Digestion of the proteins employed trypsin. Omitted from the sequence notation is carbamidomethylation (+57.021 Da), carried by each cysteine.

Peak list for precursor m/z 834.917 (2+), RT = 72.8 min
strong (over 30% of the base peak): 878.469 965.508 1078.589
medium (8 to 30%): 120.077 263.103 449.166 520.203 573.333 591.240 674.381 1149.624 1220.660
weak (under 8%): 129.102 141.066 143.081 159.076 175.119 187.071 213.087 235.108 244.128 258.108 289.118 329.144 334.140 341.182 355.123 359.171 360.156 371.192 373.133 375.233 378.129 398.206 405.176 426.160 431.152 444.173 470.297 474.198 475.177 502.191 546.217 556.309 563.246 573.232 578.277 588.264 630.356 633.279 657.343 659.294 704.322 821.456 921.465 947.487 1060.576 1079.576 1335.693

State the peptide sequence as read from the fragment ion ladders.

Given a precursor m/z of 834.917 and a charge of 2+, the neutral mass equals 1667.819 Da.

y-ion series, C-terminus onward, starting at 19.018 (water plus a proton):
y1 175.119: +156.101 = R
y3 375.233: +200.114 = a gap (could be L/I + S, or T + V, in either order)
y5 573.333: +198.100 = a gap (could be P + T, in either order)
y6 674.381: +101.048 = T
y7 821.456: +147.075 = F
y8 878.469: +57.013 = G
y9 965.508: +87.039 = S
y10 1078.589: +113.081 = L/I
y11 1149.624: +71.035 = A
y12 1220.660: +71.036 = A
y13 1335.693: +115.033 = D
Between the last y ion and the whole peptide (MH+): 333.13 = a gap (could be F + W, or M(+15.99) + W, in either order)

b series read N-terminus first; origin at a proton (1.007):
b(n) 187.071: +186.064 = a gap (could be W, or A + D, or E + G, in either order)
b(n) 334.140: +147.069 = F
b(n) 449.166: +115.026 = D
b(n) 520.203: +71.037 = A
b(n) 591.240: +71.037 = A
b(n) 704.322: +113.082 = L/I

What the steps support is [gap 186.064]FDAALSGFT[gap 198.100][gap 200.114]R; they leave the rest open. I and L are not distinguished.

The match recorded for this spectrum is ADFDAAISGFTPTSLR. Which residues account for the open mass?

AD accounts for the 186.064 gap (calc. 186.064).
PT accounts for the 198.100 gap (calc. 198.100).
SL accounts for the 200.114 gap (calc. 200.116).
Calculated mass 1667.816 Da; observed 1667.819 Da.

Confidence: 0.99
Fragment ions: 143.081 = internal-AA; 159.076 = a(2); 175.119 = y(1); 187.071 = b(2); 235.108 = internal-DF-CO; 258.108 = internal-DAA; 263.103 = internal-DF; 334.140 = b(3); 371.192 = internal-DAAI; 375.233 = y(3); 378.129 = internal-DFD; 405.176 = internal-FDAA; 431.152 = b(4)-H2O; 449.166 = b(4); 502.191 = b(5)-H2O; 520.203 = b(5); 556.309 = y(5)-NH3; 563.246 = a(6); 573.232 = b(6)-H2O; 573.333 = y(5); 591.240 = b(6); 674.381 = y(6); 704.322 = b(7); 821.456 = y(7); 878.469 = y(8); 947.487 = y(9)-H2O; 965.508 = y(9); 1060.576 = y(10)-H2O; 1078.589 = y(10); 1149.624 = y(11); 1220.660 = y(12); 1335.693 = y(13)